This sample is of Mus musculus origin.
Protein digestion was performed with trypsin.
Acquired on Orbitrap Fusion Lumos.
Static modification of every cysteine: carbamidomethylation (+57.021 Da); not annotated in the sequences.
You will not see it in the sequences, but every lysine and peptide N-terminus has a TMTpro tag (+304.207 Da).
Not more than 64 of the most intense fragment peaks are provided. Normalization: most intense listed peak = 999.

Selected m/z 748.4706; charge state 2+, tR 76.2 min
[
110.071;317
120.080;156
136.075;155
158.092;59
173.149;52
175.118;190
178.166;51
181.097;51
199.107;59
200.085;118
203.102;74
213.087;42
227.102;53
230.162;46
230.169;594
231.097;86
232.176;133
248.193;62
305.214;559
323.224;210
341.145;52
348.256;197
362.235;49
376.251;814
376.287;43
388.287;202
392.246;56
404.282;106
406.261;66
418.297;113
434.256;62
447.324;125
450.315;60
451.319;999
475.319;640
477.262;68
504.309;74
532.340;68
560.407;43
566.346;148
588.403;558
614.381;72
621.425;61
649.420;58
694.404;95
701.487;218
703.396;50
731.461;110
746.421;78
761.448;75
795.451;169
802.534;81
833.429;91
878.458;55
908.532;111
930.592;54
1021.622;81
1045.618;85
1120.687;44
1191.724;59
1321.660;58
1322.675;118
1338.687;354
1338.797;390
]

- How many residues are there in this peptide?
  8 residues long.

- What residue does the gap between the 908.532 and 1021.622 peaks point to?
  The residue mass of leucine or isoleucine (L/I) is 113.084, which matches the gap of 113.090.

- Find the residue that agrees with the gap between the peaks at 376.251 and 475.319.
  gap=99.068; residue=valine (V); residue mass=99.068

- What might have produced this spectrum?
  AVLLTQDK
Certainty: confident, 99%

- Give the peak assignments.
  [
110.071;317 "unassigned"
120.080;156 "unassigned"
136.075;155 "unassigned"
158.092;59 "unassigned"
173.149;52 "unassigned"
175.118;190 "unassigned"
178.166;51 "unassigned"
181.097;51 "unassigned"
199.107;59 "unassigned"
200.085;118 "unassigned"
203.102;74 "unassigned"
213.087;42 "unassigned"
227.102;53 "unassigned"
230.162;46 "unassigned"
230.169;594 "unassigned"
231.097;86 "unassigned"
232.176;133 "unassigned"
248.193;62 "unassigned"
305.214;559 "tag ion"
323.224;210 "unassigned"
341.145;52 "unassigned"
348.256;197 "a1+"
362.235;49 "unassigned"
376.251;814 "b1+"
376.287;43 "unassigned"
388.287;202 "unassigned"
392.246;56 "unassigned"
404.282;106 "unassigned"
406.261;66 "unassigned"
418.297;113 "unassigned"
434.256;62 "unassigned"
447.324;125 "a2+"
450.315;60 "unassigned"
451.319;999 "y1+"
475.319;640 "b2+"
477.262;68 "unassigned"
504.309;74 "unassigned"
532.340;68 "unassigned"
560.407;43 "a3+"
566.346;148 "y2+"
588.403;558 "b3+"
614.381;72 "unassigned"
621.425;61 "unassigned"
649.420;58 "unassigned"
694.404;95 "y3+"
701.487;218 "b4+"
703.396;50 "unassigned"
731.461;110 "unassigned"
746.421;78 "unassigned"
761.448;75 "unassigned"
795.451;169 "y4+"
802.534;81 "b5+"
833.429;91 "unassigned"
878.458;55 "unassigned"
908.532;111 "y5+"
930.592;54 "b6+"
1021.622;81 "y6+"
1045.618;85 "b7+"
1120.687;44 "y7+"
1191.724;59 "unassigned"
1321.660;58 "unassigned"
1322.675;118 "unassigned"
1338.687;354 "unassigned"
1338.797;390 "unassigned"
]